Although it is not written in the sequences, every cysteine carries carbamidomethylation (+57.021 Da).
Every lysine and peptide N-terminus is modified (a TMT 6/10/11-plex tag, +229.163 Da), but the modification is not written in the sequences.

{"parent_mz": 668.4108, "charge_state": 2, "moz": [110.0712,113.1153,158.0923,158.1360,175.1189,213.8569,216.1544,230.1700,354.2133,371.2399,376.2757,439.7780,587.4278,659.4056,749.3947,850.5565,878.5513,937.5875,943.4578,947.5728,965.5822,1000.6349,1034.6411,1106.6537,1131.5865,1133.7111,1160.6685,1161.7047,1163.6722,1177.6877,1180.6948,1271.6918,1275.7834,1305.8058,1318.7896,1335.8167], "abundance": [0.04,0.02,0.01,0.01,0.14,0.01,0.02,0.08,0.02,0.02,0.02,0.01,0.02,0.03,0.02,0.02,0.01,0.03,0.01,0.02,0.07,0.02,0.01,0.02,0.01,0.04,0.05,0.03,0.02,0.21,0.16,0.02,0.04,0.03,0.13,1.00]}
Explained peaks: y1 at 175.12, y3 at 371.24, y7 at 749.39, b1 at 587.43, b4 at 878.55, b4^2 at 439.78, b5 at 965.58, b7 at 1161.70, y1-NH3 at 158.09, y3-NH3 at 354.21, b5-H2O at 947.57, a4 at 850.56, a5 at 937.59, a7 at 1133.71, precursor-H2O^2 at 659.41, precursor at 1335.82, intact tag at 230.17
Rank 1: KSGFSPVR
How sure: almost certain
Error: -0.4 ppm; Backbone bonds with an ion: 4 of 7; Organism: Homo sapiens; Observed mass: 1334.807 Da; Residues the ladder does not order: S2-F4, P6-V7

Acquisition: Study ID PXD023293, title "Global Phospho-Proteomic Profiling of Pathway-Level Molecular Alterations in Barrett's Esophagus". Sample from Homo sapiens. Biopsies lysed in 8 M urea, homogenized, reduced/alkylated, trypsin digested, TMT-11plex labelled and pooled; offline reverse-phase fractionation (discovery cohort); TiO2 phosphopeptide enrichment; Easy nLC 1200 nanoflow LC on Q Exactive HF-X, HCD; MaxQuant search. Sample conditions: material: esophageal biopsy; multiplexed: Barrett's esophagus, paired adjacent normal and non-Barrett's control biopsies. The digesting enzyme was trypsin. What were the spectra measured on? Q Exactive HF-X. Multiply charged fragments may be listed at their singly charged m/z, since the data were charge-deconvoluted.